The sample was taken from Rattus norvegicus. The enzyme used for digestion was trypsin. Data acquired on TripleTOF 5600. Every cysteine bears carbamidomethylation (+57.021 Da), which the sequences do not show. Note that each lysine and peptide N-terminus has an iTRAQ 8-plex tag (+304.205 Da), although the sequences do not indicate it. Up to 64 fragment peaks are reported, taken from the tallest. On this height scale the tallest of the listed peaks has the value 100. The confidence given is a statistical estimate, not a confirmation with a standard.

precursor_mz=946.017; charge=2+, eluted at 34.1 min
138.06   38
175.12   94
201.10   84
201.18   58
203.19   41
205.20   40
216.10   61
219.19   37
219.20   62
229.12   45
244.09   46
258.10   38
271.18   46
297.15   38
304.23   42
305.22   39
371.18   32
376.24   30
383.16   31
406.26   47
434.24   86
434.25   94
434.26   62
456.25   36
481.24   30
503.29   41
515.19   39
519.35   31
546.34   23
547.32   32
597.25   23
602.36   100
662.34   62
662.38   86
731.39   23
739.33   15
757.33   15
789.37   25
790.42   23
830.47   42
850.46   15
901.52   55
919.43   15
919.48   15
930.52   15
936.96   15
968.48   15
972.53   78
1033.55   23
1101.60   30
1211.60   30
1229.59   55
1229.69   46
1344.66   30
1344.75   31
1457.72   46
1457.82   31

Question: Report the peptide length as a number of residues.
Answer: It has 14 residues.

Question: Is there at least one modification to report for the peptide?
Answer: No, there is none to report.

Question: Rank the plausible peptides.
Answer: EIDQEAAVEVSQLR (0.99)

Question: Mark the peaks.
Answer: 175.12 [y1], 271.18 [y2-17], 406.26 [a1], 434.25 [b1], 503.29 [y4], 519.35 [a2], 602.36 [y5], 662.38 [b3], 731.39 [y6], 790.42 [b4], 830.47 [y7], 901.52 [y8], 919.48 [b5], 972.53 [y9], 1101.60 [y10], 1344.66 [y12], 1457.72 [b11-18]

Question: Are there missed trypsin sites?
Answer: Zero.

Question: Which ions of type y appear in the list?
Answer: y1, y4, y5, y6, y7, y8, y9, y10 and y12.

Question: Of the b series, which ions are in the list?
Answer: b1, b3, b4 and b5.

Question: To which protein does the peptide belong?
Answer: Cytochrome b-c1 complex subunit Rieske, mitochondrial (Uqcrfs1, P20788), residues 183 to 196.